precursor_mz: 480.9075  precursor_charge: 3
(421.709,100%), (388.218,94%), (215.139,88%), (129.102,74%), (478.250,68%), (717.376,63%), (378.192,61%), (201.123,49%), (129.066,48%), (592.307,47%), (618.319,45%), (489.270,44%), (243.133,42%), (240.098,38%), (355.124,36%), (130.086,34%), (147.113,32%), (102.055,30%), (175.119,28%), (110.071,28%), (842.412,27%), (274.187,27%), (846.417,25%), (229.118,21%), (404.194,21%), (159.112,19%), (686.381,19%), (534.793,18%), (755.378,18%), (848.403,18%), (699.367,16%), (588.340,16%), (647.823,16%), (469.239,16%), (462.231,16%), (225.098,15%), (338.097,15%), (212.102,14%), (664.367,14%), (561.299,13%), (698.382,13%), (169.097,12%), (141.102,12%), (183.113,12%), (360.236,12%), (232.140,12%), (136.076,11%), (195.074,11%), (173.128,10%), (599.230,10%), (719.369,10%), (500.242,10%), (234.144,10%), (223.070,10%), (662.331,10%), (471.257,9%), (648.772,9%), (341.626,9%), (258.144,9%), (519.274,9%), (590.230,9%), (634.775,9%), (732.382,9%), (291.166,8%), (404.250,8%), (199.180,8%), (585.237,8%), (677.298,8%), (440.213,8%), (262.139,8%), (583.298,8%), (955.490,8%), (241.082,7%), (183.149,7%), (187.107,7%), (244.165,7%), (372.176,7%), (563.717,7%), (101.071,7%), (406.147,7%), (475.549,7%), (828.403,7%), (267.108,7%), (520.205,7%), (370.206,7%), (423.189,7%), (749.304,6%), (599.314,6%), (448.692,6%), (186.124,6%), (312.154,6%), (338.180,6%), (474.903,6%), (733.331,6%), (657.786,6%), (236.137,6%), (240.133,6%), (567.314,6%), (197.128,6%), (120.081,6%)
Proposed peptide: EQDLLSHEQ[+0.9840]KGR
Estimated confidence: 0.99
Modified residues: deamidation on Q9; Molecular formula: C59H97N19O23; Monoisotopic mass: 1439.7005 Da; Mass error: +0.1 ppm; Matched intensity: 33%; Bonds covered: 9 of 11; Source protein: Semenogelin-1 (SEMG1, P04279); Position in protein: 414-425; Organism: Homo sapiens; Precursor neutral mass: 1439.701 Da; Order taken from the database: E1-Q2, E8-Q9
Matched peaks: 101.071 = Imm-Q, 102.055 = a(1), 110.071 = Imm-H, 175.119 = y(1), 232.140 = y(2), 240.098 = b(2)-H2O, 241.082 = b(2)-NH3, 338.180 = internal LSH, 355.124 = b(3)-H2O, 360.236 = y(3), 378.192 = y(6)^2, 421.709 = y(7)^2, 474.903 = p-H2O^3, 478.250 = y(8)^2, 534.793 = y(9)^2, 583.298 = y(10)-H2O^2, 592.307 = y(10)^2, 618.319 = y(5), 647.823 = y(11)-NH3^2, 755.378 = y(6), 842.412 = y(7), 955.490 = y(8)

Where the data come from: The sample was obtained from Homo sapiens. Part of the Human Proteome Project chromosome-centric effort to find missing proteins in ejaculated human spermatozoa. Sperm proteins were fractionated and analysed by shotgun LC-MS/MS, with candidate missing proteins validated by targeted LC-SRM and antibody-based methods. Sample conditions: material: ejaculated spermatozoa. The protein sample was treated with trypsin for digestion. MS2 fragmentation method: HCD.